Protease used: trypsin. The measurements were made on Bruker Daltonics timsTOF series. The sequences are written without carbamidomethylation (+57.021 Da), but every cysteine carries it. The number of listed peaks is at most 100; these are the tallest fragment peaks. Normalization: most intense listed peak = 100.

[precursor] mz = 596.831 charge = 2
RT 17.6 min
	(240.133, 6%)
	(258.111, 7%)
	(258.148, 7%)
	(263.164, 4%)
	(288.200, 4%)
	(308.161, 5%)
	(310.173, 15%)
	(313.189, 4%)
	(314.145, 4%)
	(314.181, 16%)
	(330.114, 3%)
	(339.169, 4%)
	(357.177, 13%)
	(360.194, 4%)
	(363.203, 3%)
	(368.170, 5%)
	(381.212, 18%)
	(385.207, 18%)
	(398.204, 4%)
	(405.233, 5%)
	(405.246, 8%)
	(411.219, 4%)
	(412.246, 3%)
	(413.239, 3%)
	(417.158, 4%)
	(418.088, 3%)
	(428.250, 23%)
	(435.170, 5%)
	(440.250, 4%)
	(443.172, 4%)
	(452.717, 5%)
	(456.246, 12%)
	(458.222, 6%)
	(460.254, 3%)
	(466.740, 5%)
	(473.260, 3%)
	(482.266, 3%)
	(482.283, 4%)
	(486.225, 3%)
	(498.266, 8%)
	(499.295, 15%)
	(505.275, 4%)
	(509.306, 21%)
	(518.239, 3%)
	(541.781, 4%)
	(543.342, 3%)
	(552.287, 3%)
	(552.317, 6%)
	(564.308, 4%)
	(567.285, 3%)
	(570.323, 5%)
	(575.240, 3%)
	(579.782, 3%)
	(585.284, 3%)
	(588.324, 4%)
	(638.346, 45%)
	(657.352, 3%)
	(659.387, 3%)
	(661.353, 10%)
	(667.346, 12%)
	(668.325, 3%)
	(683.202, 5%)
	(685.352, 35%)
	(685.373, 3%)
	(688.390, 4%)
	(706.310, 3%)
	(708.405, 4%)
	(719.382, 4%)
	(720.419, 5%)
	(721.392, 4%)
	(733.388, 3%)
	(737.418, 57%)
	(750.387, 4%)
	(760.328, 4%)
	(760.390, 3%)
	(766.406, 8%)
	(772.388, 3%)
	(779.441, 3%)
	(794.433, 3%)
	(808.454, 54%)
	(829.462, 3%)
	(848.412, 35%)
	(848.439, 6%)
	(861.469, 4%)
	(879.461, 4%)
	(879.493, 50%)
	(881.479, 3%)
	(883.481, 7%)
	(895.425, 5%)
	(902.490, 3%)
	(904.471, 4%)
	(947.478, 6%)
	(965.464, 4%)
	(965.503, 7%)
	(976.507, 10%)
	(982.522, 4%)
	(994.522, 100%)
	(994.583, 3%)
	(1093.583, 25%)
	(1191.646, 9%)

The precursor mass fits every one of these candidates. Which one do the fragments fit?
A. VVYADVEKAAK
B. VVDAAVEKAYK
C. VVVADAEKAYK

B fits best. Matched ions (b and y): 3 for A, 13 for B and 7 for C.

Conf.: confident, 99%
Annotated peaks: y9 at 994.522, y6 at 737.418, y7 at 808.454, y8 at 879.493, y5 at 638.346, y10 at 1093.583, a5 at 428.250, y4 at 509.306, y3 at 381.212, b4 at 385.207, y2 at 310.173, internal-VDAA at 357.177, b5 at 456.246, y9-H2O at 976.507, b9 at 883.481, y8-H2O at 861.469, precursor-NH3++ at 588.324, y8++ at 440.250, y3-H2O at 363.203, b8-H2O at 794.433